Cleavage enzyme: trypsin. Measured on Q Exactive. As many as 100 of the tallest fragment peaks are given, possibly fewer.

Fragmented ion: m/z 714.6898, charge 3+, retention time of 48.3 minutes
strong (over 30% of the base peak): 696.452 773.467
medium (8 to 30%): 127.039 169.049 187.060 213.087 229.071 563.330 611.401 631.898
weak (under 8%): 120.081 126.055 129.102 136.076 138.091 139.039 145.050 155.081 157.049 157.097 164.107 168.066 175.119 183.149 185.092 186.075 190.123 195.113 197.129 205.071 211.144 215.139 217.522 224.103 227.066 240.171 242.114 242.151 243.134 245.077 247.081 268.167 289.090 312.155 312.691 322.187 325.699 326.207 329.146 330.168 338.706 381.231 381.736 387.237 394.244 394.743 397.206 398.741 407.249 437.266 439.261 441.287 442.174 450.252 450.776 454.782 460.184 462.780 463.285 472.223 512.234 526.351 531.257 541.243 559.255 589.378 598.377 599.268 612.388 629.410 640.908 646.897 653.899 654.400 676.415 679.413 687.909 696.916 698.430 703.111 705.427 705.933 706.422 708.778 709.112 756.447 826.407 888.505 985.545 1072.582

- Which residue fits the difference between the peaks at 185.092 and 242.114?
  With a residue mass of 57.021, glycine (G) matches the gap of 57.022.

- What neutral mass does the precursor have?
  From (m/z − 1.00728) × 3 we get 2141.048 Da.

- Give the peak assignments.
  773.467 [y6], 563.330 [y4], 512.234 [internal-PGIED], 985.545 [y8], 676.415 [y5], 541.243 [b6-18], 387.237 [y6^2], 185.092 [b2], 559.255 [b6], 397.206 [internal-PGIE], 268.167 [internal-PGI], 242.114 [b3], 120.081 [F immonium], 322.187 [y2], 175.119 [y1], 531.257 [a6], 460.184 [b5], 442.174 [b5-18], 224.103 [b3-18], 826.407 [b9], 157.097 [a2], 756.447 [y6-17], 1072.582 [y9], 599.268 [internal-PGIEDS], 472.223 [internal-PGSMV], 329.146 [b4]

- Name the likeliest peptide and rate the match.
  SPGSMVPGIEDSPDPLLQFR (99%)

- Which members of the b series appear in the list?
  b2, b3, b4, b5, b6 and b9.

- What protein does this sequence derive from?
  Heme-dependent catalase (CC77DRAFT_1023836, A0A177D9N8, Alternaria alternata), residues 391 to 410; it is shared, with other genes numbering 3.

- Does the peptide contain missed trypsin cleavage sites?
  No.